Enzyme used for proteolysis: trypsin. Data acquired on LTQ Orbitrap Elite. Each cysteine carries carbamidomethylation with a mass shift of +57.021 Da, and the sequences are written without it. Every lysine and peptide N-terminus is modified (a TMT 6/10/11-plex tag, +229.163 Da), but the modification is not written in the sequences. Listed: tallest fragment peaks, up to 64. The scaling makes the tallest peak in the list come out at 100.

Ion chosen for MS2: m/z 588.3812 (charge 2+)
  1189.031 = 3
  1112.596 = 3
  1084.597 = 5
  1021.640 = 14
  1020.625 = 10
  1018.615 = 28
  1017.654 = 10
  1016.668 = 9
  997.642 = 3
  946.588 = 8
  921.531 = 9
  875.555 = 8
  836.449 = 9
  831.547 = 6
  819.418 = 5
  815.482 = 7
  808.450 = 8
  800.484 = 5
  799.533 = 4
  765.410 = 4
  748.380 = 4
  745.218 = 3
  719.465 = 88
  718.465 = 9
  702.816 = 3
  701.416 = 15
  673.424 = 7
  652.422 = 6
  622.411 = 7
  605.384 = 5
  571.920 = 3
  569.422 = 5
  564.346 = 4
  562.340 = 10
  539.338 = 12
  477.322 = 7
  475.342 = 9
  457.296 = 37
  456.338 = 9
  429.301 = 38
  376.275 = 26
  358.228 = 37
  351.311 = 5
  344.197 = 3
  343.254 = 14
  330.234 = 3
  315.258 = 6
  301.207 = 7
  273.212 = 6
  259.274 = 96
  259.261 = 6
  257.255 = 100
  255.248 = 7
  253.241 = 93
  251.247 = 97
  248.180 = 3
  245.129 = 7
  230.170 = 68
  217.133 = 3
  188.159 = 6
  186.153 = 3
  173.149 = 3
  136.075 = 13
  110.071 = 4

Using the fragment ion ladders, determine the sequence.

The 2+ precursor at m/z 588.3812 corresponds to a neutral mass of 1174.748 Da.

The y series is read from the C-terminus and starts from water plus a proton (19.018):
y1 376.275: +357.257 = K(+229.16)
y2 475.342: +99.067 = V
y3 622.411: +147.069 = F
y4 719.465: +97.054 = P
y(n) 875.555: +156.090 = a gap consistent with R, or G + V
From the last y ion to the whole peptide (MH+): 300.20 = A with the terminal +229.16

We read the b series from the N-terminus, starting from a proton (1.007):
b1 301.207: +300.200 = A with the terminal +229.16
b2 358.228: +57.021 = G
b3 457.296: +99.068 = V
b5 701.416: +244.120 = a gap consistent with F + P, or L/I + M
b6 800.484: +99.068 = V
End of the b ladder to MH+ - H2O: 357.26 = K(+229.16)

The matched peptide is AGVPFVK, calculated mass 1174.748 Da.

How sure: 0.98
Assignments:
- y1, 376.275
- y2, 475.342
- y3, 622.411
- y4, 719.465
- y6, 875.555
- b1, 301.207
- b2, 358.228
- b3, 457.296
- b5, 701.416
- b6, 800.484
- y3-NH3, 605.384
- a1, 273.212
- a2, 330.234
- a3, 429.301
- a5, 673.424
- internal VPF, 344.197
- intact tag, 230.170
Likely also present: RESYAIYIYK [z=3] - y2 539.338, y3 652.422, b4 765.410, y4 815.482, b5 836.449, b7 1112.596